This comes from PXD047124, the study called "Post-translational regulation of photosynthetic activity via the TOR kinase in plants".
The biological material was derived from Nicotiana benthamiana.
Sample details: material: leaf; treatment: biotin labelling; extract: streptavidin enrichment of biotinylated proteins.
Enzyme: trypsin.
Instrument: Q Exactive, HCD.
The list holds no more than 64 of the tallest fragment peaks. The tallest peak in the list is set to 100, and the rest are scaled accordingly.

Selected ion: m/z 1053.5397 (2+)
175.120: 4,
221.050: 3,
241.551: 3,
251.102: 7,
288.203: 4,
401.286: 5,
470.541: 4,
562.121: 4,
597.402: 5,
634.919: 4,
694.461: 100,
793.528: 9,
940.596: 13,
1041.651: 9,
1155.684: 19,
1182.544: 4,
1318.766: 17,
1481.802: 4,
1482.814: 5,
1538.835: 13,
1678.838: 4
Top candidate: SYIGM(+15.99)GYYNTFVPPVILR, 99%
Modifications: oxidation on M5; Chemical formula: C100H148N22O26S; Theoretical neutral mass: 2105.0656 Da; Precursor error: -0.3 ppm; Share of listed intensity explained: 89%; Backbone bonds with an ion: 13 of 17; Residues the ladder does not order: S1-Y2, I3-M5, P14-V15
Fragment matches: 175.120 [y1 +R]; 288.203 [y2 +L]; 401.286 [y3 +I]; 597.402 [y5 +PV]; 694.461 [y6 +P]; 793.528 [y7 +V]; 940.596 [y8 +F]; 1041.651 [y9 +T]; 1155.684 [y10 +N]; 1318.766 [y11 +Y]; 1481.802 [y12 +Y]; 1538.835 [y13 +G]; 251.102 [b2 +SY]; 1482.814 [y12 M+1]